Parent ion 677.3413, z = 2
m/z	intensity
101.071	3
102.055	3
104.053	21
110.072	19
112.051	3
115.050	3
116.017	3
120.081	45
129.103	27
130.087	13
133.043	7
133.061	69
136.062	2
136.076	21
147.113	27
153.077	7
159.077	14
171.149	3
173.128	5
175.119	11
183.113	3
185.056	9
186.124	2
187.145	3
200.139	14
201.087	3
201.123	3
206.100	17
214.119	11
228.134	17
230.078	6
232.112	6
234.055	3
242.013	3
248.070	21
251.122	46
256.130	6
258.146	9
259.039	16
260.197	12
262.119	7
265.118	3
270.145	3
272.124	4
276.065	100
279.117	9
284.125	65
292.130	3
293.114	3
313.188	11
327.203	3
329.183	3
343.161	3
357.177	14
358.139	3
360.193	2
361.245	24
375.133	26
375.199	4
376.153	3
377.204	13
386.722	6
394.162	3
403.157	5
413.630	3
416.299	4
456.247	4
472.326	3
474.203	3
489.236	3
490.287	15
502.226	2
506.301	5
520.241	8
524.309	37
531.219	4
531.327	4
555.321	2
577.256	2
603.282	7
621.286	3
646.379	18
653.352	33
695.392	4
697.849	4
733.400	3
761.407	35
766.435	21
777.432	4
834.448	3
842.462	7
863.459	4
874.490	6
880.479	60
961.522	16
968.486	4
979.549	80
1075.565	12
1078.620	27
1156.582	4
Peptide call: DC(+57.02)VVNIEYTLK 0.99
Modified residues: carbamidomethylation on C2
Theoretical neutral mass: 1352.6646 Da
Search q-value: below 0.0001
From protein: Peptidyl-prolyl cis-trans isomerase (slyD, A0A0B7GZK9)
Position in protein: 6-16
Neutral mass: 1352.668 Da
Residues the ladder does not order: D1-C2
Peak annotations: 147.113: y(1) | 260.197: y(2) | 361.245: y(3) | 524.309: y(4) | 653.352: y(5) | 766.435: y(6) | 880.479: y(7) | 979.549: y(8) | 1078.620: y(9) | 276.065: b(2) | 375.133: b(3) | 474.203: b(4) | 129.103: y(1)-18 | 130.087: y(1)-17 | 506.301: y(4)-18 | 863.459: y(7)-17 | 248.070: a(2) | 186.124: internal VN-28 | 200.139: internal NI-28 | 214.119: internal VN | 228.134: internal NI | 265.118: internal YT | 293.114: internal EY | 313.188: internal VVN | 327.203: internal VNI | 357.177: internal NIE | 376.153: internal EYT-18 | 394.162: internal EYT | 520.241: internal NIEY | 102.055: E immonium | 133.043: C(cam) immonium | 136.076: Y immonium
Further peaks fit a co-eluting peptide: NDILYQWKDDEHLLAR/3 at m/z 677.01, with 175.119: y(1) | 230.078: b(2) | 343.161: b(3) | 456.247: b(4) | 472.326: y(4) | 968.486: y(8)

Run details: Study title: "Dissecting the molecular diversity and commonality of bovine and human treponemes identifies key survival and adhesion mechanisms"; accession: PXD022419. Experimental condition: organism: Treponema phagedenis; material: cell pellet. Proteins were subjected to digestion with trypsin. Acquired on Q Exactive.